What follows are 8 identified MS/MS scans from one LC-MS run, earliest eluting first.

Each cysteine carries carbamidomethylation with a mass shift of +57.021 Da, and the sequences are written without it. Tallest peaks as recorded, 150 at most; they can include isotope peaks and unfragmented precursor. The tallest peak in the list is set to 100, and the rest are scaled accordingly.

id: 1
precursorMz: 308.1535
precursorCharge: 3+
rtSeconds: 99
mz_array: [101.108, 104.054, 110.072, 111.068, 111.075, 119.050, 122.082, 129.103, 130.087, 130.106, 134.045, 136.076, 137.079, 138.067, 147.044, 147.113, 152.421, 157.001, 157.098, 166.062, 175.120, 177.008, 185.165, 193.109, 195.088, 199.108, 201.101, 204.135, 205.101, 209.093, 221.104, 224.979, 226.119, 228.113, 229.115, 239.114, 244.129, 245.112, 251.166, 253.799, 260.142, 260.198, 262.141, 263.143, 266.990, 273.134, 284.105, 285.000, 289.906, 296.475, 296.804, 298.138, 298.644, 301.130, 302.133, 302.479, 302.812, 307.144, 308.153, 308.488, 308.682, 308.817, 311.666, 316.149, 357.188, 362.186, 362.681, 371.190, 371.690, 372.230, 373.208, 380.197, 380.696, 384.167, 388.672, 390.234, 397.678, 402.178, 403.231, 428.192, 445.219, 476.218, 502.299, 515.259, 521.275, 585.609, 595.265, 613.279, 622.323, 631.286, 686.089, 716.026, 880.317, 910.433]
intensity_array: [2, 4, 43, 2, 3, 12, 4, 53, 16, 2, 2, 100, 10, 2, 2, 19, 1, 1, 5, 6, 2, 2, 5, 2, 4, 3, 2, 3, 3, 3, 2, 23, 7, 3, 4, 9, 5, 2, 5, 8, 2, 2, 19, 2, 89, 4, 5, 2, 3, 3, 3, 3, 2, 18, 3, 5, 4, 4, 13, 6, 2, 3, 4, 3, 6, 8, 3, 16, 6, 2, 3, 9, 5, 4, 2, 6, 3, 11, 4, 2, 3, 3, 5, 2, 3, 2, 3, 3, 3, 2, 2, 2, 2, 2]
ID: YHTMKDK
Reliability: very strong
Other possibilities: none
Peak identities:
| m/z | ion |
|---|---|
| 136.076 | Imm-Y |
| 129.103 | y1-H2O |
| 110.072 | Imm-H |
| 147.113 | y1 |
| 262.141 | y2 |
| 301.130 | b2 |
| 130.087 | y1-NH3 |
| 371.190 | y6-H2O^2 |
| 308.153 | precursor^3 |
| 402.178 | b3 |
| 137.079 | Imm-Y iso1 |
| 380.197 | y6^2 |
| 239.114 | int HT |
| 253.799 | y6^3 |
| 308.488 | precursor^3 iso1 |
| 371.690 | y6-H2O^2 iso1 |
| 390.234 | y3 |
| 244.129 | y2-H2O |
| 302.479 | precursor-NH3^3 |
| 380.696 | y6^2 iso1 |
| 273.134 | a2 |
| 384.167 | b3-H2O |
| 311.666 | y5^2 |
| 104.054 | Imm-M |
| 302.812 | precursor-NH3^3 iso1 |
| 373.208 | y3-NH3 |
| 622.323 | y5 |
| 111.075 | Imm-H iso1 |
| 302.133 | b2 iso1 |
| 521.275 | y4 |
| 476.218 | int TMKD |
| 263.143 | y2 iso1 |
| 245.112 | y2-NH3 |
| 221.104 | int HT-H2O |
| 388.672 | b6^2 |
| 372.230 | y3-H2O |
| 260.142 | int MK |
| 101.108 | Imm-K |
| 130.106 | y1-H2O iso1 |

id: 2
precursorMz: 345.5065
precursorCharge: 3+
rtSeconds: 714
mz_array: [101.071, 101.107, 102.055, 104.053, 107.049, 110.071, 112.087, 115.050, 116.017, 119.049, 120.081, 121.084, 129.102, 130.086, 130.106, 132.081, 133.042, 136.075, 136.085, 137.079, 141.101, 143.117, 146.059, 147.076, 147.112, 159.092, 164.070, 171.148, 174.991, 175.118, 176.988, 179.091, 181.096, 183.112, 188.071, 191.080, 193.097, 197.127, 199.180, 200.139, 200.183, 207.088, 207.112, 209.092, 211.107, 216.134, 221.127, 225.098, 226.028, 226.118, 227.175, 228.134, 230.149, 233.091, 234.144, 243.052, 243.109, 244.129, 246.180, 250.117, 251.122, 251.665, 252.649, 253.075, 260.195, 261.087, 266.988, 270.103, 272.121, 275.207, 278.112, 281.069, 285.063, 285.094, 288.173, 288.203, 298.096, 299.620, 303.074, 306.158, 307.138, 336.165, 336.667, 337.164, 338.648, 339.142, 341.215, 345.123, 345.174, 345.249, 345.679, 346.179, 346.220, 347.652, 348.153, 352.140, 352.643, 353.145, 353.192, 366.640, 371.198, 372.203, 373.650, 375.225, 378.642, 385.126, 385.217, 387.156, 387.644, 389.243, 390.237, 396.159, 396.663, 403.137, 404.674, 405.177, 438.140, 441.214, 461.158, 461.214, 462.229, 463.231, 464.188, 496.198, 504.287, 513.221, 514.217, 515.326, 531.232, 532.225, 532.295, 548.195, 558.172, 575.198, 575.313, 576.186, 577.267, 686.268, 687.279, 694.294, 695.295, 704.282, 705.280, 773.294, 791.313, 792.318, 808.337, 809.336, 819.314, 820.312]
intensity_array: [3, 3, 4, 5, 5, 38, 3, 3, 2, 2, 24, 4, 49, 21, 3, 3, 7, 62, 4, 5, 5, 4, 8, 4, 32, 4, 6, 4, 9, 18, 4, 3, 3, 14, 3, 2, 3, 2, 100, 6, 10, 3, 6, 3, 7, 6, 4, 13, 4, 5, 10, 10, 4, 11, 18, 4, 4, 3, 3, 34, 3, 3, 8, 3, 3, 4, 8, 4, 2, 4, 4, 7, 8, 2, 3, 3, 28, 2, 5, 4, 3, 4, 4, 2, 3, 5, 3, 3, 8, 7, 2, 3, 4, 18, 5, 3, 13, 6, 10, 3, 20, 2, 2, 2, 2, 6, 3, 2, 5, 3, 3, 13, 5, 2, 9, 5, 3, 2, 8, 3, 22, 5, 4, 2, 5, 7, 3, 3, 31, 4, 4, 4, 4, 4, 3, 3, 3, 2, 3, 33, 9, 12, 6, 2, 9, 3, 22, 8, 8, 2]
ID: LINYCHSK
Reliability: very strong
Other possibilities: none
Peak identities:
| m/z | ion |
|---|---|
| 199.180 | a2 |
| 136.075 | Imm-Y |
| 129.102 | y1-H2O |
| 110.071 | Imm-H |
| 250.117 | int NY-CO |
| 694.294 | y5 |
| 147.112 | y1 |
| 531.232 | y4 |
| 298.096 | int CH |
| 808.337 | y6 |
| 130.086 | y1-NH3 |
| 371.198 | y3 |
| 234.144 | y2 |
| 347.652 | y5^2 |
| 225.098 | int HS |
| 396.159 | y6-NH3^2 |
| 227.175 | b2 |
| 353.192 | y3-H2O |
| 228.134 | int IN |
| 200.183 | a2 iso1 |
| 404.674 | y6^2 |
| 791.313 | y6-NH3 |
| 695.295 | y5 iso1 |
| 461.158 | int YCH |
| 809.336 | y6 iso1 |
| 133.042 | Imm-C(cam) |
| 513.221 | y4-H2O |
| 200.139 | int IN-CO |
| 385.126 | int CHS |
| 216.134 | y2-H2O |
| 348.153 | y5^2 iso1 |
| 405.177 | y6^2 iso1 |
| 339.142 | y5-NH3^2 |
| 396.663 | y6-NH3^2 iso1 |
| 137.079 | Imm-Y iso1 |
| 575.198 | int NYCH |
| 278.112 | int NY |
| 270.103 | int CH-CO |
| 338.648 | y5-H2O^2 |
| 130.106 | y1-H2O iso1 |
| 792.318 | y6-NH3 iso1 |
| 438.140 | int NYC |
| 251.122 | int NY-CO iso1 |
| 341.215 | b3 |
| 461.214 | y7^2 |
| 207.088 | int HS-H2O |
| 101.107 | Imm-K |
| 372.203 | y3 iso1 |

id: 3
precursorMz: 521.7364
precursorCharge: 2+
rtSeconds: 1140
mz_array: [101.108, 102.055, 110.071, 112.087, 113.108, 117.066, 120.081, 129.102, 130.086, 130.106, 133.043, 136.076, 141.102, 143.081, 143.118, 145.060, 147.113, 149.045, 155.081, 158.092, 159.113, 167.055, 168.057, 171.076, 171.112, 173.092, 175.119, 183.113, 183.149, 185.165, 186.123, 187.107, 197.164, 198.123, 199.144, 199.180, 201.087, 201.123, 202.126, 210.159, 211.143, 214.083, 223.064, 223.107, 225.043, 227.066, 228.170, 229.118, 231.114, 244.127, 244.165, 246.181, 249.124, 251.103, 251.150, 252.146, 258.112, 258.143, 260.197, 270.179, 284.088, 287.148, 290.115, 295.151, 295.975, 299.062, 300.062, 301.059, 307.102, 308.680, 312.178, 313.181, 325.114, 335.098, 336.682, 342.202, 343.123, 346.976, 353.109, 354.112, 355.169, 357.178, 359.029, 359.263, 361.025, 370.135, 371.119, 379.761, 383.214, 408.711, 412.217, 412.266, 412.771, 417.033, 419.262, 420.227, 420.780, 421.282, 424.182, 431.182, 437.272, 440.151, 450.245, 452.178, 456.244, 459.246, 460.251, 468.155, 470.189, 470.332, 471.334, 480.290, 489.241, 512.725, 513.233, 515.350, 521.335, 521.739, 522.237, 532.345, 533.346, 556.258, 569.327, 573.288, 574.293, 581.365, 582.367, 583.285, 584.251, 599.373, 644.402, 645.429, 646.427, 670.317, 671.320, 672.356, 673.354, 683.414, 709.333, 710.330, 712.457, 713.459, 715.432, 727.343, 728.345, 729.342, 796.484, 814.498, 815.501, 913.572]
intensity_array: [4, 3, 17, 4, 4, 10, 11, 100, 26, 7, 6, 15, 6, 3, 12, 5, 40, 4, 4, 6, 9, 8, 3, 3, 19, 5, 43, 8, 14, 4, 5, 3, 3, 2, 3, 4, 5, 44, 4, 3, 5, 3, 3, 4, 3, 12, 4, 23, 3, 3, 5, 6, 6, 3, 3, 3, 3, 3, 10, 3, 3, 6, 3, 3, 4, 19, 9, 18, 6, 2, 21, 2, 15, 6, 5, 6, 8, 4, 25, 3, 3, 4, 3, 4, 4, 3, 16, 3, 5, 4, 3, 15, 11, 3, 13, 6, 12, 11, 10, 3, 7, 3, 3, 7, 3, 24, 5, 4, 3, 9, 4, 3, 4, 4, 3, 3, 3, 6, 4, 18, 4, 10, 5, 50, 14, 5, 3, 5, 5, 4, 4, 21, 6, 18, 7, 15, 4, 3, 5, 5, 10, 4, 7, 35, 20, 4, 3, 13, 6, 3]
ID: (pyro)-QDGSVNFHR
Reliability: very strong
Other possibilities: none
Peak identities:
| m/z | ion |
|---|---|
| 573.288 | y4 |
| 175.119 | y1 |
| 353.109 | b4-H2O |
| 459.246 | y3 |
| 312.178 | y2 |
| 110.071 | Imm-H |
| 371.119 | b4 |
| 672.356 | y5 |
| 574.293 | y4 iso1 |
| 227.066 | b2 |
| 120.081 | Imm-F |
| 556.258 | y4-NH3 |
| 343.123 | a4 |
| 452.178 | b5-H2O |
| 158.092 | y1-NH3 |
| 521.739 | precursor^2 |
| 287.148 | y4^2 |
| 336.682 | y5^2 |
| 460.251 | y3 iso1 |
| 673.354 | y5 iso1 |
| 522.237 | precursor^2 iso1 |
| 112.087 | Imm-R-NH3 |
| 408.711 | y7^2 |
| 470.189 | b5 |
| 284.088 | b3 |
| 295.151 | y2-NH3 |
| 244.127 | int GSV |
| 354.112 | b4-H2O iso1 |
| 313.181 | y2 iso1 |

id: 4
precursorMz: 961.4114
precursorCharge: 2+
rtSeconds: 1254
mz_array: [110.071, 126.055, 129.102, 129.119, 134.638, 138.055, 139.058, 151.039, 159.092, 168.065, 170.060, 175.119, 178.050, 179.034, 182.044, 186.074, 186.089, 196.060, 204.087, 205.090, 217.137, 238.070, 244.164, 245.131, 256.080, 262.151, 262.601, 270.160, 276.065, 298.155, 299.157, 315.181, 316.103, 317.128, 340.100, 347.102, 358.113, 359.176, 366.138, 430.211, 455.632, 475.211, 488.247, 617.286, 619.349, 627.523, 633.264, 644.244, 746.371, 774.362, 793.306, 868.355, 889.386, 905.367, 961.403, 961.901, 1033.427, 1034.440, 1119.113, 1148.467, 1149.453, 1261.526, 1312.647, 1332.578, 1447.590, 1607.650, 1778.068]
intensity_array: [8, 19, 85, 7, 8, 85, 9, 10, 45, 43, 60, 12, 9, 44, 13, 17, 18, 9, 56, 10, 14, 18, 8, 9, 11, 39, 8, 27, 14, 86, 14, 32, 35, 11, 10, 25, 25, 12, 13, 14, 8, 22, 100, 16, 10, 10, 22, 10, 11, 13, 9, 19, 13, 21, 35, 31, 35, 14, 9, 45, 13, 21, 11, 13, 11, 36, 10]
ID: WKCDAIDQCQEPESR
Reliability: very strong
Other possibilities: none
Peak identities:
| m/z | ion |
|---|---|
| 488.247 | y4 |
| 298.155 | b2-NH3 |
| 159.092 | Imm-W |
| 1148.467 | y9 |
| 262.151 | y2 |
| 1607.650 | y13 |
| 1033.427 | y8 |
| 315.181 | b2 |
| 347.102 | int CDA |
| 475.211 | b3 |
| 1261.526 | y10 |
| 905.367 | y7 |
| 868.355 | y14^2 |
| 617.286 | y5 |
| 276.065 | int CD |
| 299.157 | b2-NH3 iso1 |
| 1034.440 | y8 iso1 |
| 1332.578 | y11 |
| 774.362 | b6 |
| 889.386 | b7 |
| 175.119 | y1 |
| 1447.590 | y12 |
| 644.244 | b5-NH3 |

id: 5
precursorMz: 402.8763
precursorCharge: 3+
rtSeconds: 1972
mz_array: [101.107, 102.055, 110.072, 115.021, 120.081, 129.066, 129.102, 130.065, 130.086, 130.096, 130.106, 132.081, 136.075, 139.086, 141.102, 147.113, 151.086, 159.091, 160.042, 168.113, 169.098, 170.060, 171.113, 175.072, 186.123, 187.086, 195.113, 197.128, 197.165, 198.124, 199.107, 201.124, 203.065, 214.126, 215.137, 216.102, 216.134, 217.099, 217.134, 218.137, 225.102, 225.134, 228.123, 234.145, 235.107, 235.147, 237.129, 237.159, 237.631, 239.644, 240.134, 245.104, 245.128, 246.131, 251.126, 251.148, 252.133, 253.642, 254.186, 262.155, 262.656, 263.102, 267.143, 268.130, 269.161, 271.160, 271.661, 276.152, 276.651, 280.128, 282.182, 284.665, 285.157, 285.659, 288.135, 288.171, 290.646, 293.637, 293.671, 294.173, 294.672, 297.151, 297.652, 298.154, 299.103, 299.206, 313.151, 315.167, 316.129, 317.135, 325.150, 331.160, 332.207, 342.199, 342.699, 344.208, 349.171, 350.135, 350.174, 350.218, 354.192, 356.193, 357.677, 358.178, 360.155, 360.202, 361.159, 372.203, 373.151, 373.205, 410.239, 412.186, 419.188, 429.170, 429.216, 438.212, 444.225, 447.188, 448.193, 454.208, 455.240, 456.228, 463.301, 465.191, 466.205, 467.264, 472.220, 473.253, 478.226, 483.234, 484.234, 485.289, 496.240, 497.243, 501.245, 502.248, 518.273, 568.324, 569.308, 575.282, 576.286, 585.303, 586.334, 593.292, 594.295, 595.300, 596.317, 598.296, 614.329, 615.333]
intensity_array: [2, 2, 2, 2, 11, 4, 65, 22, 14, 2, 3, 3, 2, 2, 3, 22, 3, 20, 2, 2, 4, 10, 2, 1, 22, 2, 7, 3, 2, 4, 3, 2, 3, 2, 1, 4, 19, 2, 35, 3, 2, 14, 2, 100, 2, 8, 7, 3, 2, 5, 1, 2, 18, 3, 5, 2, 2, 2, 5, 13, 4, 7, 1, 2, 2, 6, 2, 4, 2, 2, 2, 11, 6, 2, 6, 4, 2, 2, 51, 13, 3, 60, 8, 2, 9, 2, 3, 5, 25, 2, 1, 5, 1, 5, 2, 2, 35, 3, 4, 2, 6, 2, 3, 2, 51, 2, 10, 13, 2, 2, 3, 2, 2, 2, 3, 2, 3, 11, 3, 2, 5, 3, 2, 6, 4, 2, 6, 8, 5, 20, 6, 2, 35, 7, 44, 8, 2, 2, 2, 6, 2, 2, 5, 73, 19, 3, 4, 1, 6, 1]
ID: GKWEIPFDSK
Reliability: very strong
Other possibilities: none
Peak identities:
| m/z | ion |
|---|---|
| 234.145 | y2 |
| 593.292 | y5 |
| 129.102 | y1-H2O |
| 297.151 | y5^2 |
| 360.155 | int PFD |
| 501.245 | b4 |
| 217.134 | int PF-CO |
| 496.240 | y4 |
| 349.171 | y3 |
| 316.129 | int WE |
| 186.123 | b2 |
| 147.113 | y1 |
| 159.091 | Imm-W |
| 483.234 | b4-H2O |
| 594.295 | y5 iso1 |
| 216.134 | y2-H2O |
| 245.128 | int PF |
| 130.086 | y1-NH3 |
| 372.203 | b3 |
| 447.188 | int PFDS |
| 120.081 | Imm-F |
| 361.159 | int PFD iso1 |
| 235.147 | y2 iso1 |
| 502.248 | b4 iso1 |
| 297.652 | y5^2 iso1 |
| 473.253 | a4 |
| 497.243 | y4 iso1 |
| 263.102 | int FD |
| 575.282 | y5-H2O |
| 484.234 | b4-H2O iso1 |
| 614.329 | b5 |
| 354.192 | b3-H2O |
| 288.135 | int WE-CO |
| 331.160 | y3-H2O |
| 251.126 | b4^2 |
| 586.334 | a5 |
| 478.226 | y4-H2O |
| 169.098 | b2-NH3 |
| 596.317 | b5-H2O |
| 350.174 | y3 iso1 |
| 203.065 | int DS |
| 444.225 | int KWE |
| 448.193 | int PFDS iso1 |
| 429.216 | int WEI |
| 246.131 | int PF iso1 |
| 350.135 | int FDS |
| 595.300 | y5 iso2 |
| 218.137 | int PF-CO iso1 |
| 373.205 | b3 iso1 |
| 101.107 | Imm-K |
| 298.154 | y5^2 iso2 |
| 235.107 | int FD-CO |
| 576.286 | y5-H2O iso1 |
| 317.135 | int WE iso1 |
| 102.055 | Imm-E |
| 168.113 | b2-H2O |
| 356.193 | b6^2 |
| 344.208 | a3 |
| 175.072 | int DS-CO |
| 615.333 | b5 iso1 |

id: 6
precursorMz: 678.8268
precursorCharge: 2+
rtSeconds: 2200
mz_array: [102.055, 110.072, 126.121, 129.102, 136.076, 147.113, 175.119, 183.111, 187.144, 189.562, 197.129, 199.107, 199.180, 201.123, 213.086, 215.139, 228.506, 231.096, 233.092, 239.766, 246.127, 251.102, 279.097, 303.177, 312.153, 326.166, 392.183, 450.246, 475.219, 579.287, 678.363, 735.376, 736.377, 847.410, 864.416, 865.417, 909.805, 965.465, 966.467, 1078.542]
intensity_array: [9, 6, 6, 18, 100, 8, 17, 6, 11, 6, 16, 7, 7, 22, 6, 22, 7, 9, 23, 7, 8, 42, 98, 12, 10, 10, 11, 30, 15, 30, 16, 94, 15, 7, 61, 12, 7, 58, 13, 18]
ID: YDLTEGVEFGAR
Reliability: very strong
Other possibilities: none
Peak identities:
| m/z | ion |
|---|---|
| 136.076 | Imm-Y |
| 279.097 | b2 |
| 735.376 | y7 |
| 864.416 | y8 |
| 965.465 | y9 |
| 251.102 | a2 |
| 579.287 | y5 |
| 450.246 | y4 |
| 215.139 | int LT |
| 1078.542 | y10 |
| 175.119 | y1 |
| 197.129 | int LT-H2O |
| 736.377 | y7 iso1 |
| 475.219 | b4-H2O |
| 966.467 | y9 iso1 |
| 303.177 | y3 |
| 865.417 | y8 iso1 |
| 392.183 | b3 |
| 187.144 | int LT-CO |
| 102.055 | Imm-E |
| 231.096 | int TE |
| 213.086 | int TE-H2O |

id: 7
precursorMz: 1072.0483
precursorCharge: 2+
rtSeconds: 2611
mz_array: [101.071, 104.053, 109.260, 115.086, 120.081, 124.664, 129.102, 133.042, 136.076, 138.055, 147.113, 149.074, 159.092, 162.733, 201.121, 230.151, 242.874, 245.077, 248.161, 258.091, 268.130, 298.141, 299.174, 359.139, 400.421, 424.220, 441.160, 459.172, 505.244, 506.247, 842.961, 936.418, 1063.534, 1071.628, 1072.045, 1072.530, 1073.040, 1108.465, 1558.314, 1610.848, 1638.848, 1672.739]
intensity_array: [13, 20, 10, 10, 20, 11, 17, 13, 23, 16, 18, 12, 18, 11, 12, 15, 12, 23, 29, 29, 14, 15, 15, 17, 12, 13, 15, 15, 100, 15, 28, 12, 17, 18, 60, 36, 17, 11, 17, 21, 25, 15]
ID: EDVDISINIRPICIPCTK
Reliability: strong
Other possibilities: none
Peak identities:
| m/z | ion |
|---|---|
| 505.244 | y4 |
| 1072.045 | precursor^2 |
| 248.161 | y2 |
| 258.091 | int PC |
| 842.961 | y14^2 |
| 1638.848 | b14 |
| 245.077 | b2 |
| 1610.848 | a14 |
| 147.113 | y1 |
| 129.102 | y1-H2O |
| 359.139 | int PCT |
| 1063.534 | precursor-NH3^2 |
| 506.247 | y4 iso1 |
| 230.151 | y2-H2O |
| 459.172 | b4 |
| 441.160 | b4-H2O |
| 133.042 | Imm-C(cam) |
| 201.121 | int IS |

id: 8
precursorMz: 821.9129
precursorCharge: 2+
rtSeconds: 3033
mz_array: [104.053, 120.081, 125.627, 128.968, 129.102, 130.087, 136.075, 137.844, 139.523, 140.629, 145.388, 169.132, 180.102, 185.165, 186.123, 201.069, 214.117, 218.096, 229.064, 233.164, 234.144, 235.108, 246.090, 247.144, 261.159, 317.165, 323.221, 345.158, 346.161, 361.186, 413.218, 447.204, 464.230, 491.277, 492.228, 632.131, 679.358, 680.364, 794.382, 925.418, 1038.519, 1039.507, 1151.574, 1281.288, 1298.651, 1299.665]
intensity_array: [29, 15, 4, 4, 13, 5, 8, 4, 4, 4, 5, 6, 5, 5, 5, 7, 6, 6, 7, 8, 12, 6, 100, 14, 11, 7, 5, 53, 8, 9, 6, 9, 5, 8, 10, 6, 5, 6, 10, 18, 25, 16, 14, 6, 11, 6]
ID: MNVFILMDTSGSISK
Reliability: very strong
Other possibilities: none
Peak identities:
| m/z | ion |
|---|---|
| 246.090 | b2 |
| 345.158 | b3 |
| 104.053 | Imm-M |
| 1038.519 | y10 |
| 925.418 | y9 |
| 120.081 | Imm-F |
| 247.144 | int VF |
| 1151.574 | y11 |
| 129.102 | y1-H2O |
| 234.144 | y2 |
| 261.159 | int FI |
| 1298.651 | y12 |
| 794.382 | y8 |
| 492.228 | b4 |
| 361.186 | int NVF |
| 346.161 | b3 iso1 |
| 233.164 | int FI-CO |
| 491.277 | y5 |
| 229.064 | b2-NH3 |
| 317.165 | a3 |
| 214.117 | int NV |
| 1299.665 | y12 iso1 |
| 218.096 | a2 |
| 130.087 | y1-NH3 |
| 679.358 | y7 |
| 186.123 | int NV-CO |
| 464.230 | a4 |

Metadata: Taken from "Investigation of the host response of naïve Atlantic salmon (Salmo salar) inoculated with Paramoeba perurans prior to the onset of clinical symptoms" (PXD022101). The sample under study is from Salmo salar. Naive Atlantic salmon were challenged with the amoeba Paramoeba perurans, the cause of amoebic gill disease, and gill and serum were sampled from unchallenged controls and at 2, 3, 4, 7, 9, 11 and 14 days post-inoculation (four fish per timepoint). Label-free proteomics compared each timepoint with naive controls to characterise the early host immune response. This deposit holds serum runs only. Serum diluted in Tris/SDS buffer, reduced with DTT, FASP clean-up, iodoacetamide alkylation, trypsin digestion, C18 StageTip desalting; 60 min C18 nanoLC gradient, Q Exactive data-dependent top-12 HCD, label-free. Sample conditions: material: blood serum. Proteolytic enzyme: trypsin. Fragmentation was carried out by HCD, with Q Exactive as the instrument.